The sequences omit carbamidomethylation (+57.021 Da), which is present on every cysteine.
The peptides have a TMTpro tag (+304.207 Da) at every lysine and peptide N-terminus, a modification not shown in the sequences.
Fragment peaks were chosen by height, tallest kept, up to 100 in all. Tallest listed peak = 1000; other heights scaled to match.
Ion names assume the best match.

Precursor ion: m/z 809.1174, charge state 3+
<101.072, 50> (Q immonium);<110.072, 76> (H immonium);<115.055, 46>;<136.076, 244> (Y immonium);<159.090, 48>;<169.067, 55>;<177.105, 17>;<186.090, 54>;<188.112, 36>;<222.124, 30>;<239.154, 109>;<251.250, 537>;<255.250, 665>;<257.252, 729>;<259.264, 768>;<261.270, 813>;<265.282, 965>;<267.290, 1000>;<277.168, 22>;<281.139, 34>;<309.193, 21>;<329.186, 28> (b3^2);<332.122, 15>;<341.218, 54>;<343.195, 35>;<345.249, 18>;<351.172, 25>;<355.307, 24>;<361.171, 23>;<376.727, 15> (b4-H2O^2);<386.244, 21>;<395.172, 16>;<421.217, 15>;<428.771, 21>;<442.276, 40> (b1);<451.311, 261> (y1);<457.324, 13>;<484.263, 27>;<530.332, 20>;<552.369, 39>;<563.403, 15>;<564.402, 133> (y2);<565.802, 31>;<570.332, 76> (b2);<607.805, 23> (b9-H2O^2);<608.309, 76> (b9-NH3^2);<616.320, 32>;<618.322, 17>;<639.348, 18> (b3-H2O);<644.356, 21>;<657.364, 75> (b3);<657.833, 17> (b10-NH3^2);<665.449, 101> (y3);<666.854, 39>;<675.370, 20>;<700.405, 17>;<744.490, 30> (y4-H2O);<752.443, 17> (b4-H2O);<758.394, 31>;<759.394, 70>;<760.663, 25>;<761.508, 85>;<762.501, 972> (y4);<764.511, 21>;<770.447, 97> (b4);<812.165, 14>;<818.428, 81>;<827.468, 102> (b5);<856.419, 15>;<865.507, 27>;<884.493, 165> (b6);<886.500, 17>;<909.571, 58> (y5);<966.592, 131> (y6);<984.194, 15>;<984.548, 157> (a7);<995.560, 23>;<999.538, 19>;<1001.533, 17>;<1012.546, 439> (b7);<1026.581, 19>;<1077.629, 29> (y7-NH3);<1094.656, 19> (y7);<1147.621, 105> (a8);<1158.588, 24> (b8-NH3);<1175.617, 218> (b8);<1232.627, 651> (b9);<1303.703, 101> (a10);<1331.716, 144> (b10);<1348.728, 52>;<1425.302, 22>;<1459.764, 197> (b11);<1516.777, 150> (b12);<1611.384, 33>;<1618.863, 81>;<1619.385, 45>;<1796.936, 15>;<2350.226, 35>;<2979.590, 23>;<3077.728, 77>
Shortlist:
#1 HQSLGGQYGVQGFPTIK 99%
Mods: only the fixed ones
Formula: C98[13C]14H175N25[15N]4O30
Precursor error: -4.4 ppm
Bonds covered: 16 of 16
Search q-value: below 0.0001
From protein: Protein disulfide-isomerase A6 (Pdia6, A0A8C2MCQ6)
Precursor neutral mass: 2424.330 Da
Residues the ladder does not order: none

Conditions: The material is from Cricetulus griseus. The sample: run type: fraction series; strain: CHO-K1 GS; material: cells; extract: tryptic peptides, high pH reversed-phase fraction; fraction: fraction 4. Enzyme used for proteolysis: trypsin. For these measurements the instrument was timsTOF Pro.